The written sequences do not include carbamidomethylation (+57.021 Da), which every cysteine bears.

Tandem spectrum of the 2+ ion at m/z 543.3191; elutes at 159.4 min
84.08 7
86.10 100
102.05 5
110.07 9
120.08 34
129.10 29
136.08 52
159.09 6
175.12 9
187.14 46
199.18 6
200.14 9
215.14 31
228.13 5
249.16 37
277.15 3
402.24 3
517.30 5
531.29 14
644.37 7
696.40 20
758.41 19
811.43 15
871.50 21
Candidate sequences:
  TLLNIEGLGR (prob. 99%)
PTMs: none
Elemental formula: C47H84N14O15
Monoisotopic mass: 1084.6241 Da
Precursor error: -0.4 ppm
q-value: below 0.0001
Species: Pseudomonas putida
Residues whose order the peaks leave open: T1-L2, G7-G9
Peak assignments: 175.12 -> y1, 402.24 -> y4, 531.29 -> y5, 644.37 -> y6, 758.41 -> y7, 871.50 -> y8, 215.14 -> b2, 187.14 -> a2, 200.14 -> internal LN-CO, 228.13 -> internal LN, 86.10 -> Imm-L/I, 102.05 -> Imm-E

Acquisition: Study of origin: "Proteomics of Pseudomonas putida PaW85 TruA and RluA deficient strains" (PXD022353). The sample originates from Pseudomonas putida KT2440. Sample details: strain: PaW85 (KT2440 isogenic); material: whole cells; genotype: rluA deletion; medium: M9 glucose + casamino acids; time: mid-log phase. Proteolytic enzyme: trypsin. Note that the instrument was LTQ Orbitrap XL.